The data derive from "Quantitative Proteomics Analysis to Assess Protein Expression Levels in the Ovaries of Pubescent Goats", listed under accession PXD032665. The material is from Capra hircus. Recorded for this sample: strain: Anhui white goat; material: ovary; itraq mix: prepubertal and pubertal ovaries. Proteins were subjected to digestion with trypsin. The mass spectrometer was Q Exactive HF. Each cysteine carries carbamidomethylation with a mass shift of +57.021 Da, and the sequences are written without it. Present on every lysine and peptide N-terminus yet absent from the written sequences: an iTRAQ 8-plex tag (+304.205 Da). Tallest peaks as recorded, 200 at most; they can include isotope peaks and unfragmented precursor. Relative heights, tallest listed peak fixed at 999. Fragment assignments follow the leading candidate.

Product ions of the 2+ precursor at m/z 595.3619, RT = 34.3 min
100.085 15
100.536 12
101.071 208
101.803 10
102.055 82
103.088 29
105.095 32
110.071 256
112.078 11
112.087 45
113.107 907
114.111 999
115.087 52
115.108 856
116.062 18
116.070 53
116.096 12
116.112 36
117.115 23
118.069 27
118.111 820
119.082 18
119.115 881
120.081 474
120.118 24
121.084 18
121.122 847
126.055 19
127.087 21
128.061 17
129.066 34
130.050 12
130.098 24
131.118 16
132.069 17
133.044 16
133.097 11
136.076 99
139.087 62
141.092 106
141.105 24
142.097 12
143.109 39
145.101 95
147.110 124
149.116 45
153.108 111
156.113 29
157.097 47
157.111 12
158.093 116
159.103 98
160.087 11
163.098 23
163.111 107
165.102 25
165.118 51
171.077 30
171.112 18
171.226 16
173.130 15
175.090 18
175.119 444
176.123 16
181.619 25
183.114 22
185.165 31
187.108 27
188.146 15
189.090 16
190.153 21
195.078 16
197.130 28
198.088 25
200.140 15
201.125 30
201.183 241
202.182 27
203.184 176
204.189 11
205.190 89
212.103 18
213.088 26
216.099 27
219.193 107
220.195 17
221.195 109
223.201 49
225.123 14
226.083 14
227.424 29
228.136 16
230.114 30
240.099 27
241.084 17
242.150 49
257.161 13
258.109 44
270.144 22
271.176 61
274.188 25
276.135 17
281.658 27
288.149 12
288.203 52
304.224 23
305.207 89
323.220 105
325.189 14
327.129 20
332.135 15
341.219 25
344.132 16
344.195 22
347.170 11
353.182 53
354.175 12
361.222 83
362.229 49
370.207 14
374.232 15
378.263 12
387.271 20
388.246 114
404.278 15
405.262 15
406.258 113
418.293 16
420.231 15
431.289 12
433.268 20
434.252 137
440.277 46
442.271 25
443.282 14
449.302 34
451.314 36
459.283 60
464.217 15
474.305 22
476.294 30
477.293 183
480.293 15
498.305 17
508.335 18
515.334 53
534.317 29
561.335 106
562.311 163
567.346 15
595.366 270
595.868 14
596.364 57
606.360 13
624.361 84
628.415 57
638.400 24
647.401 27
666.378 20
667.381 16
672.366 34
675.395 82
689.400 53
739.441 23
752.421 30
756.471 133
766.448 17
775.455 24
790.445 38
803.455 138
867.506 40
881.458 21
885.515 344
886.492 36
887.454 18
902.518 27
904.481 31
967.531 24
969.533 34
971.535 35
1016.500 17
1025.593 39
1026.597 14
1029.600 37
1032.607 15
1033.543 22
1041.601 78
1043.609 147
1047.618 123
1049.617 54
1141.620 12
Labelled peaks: 175.119 y1 +R, 288.203 y2 +L, 387.271 y3 +V, 515.334 y4 +Q, 628.415 y5 +L, 756.471 y6 +Q, 434.252 b1 +E, 562.311 b2 +Q, 675.395 b3 +L, 803.455 b4 +Q, 902.518 b5 +V, 158.093 y1-NH3, 271.176 y2-NH3, 498.305 y4-NH3, 739.441 y6-NH3, 406.258 a1, 534.317 a2, 647.401 a3, 775.455 a4, 595.366 parent 2+, 341.219 internal LQV, 370.207 internal QLQ, 101.071 imm(Q), 102.055 imm(E), 112.087 imm(R-NH3), 113.107 reporter ion, 114.111 reporter ion, 115.108 reporter ion, 116.112 reporter ion, 117.115 reporter ion, 118.111 reporter ion, 119.115 reporter ion, 120.118 reporter ion, 121.122 reporter ion, 176.123 y1 iso1, 595.868 parent 2+ iso1
Assignment: EQLQVLR - very high, 98%
Modified residues: only the fixed ones; Formula: C45[13C]7H92N15[15N]O15; Calculated monoisotopic mass: 1188.7133 Da; Intensity explained: 53%; Bond coverage: 6 of 6; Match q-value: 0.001; Measured neutral mass: 1188.709 Da; Residues the ladder does not order: none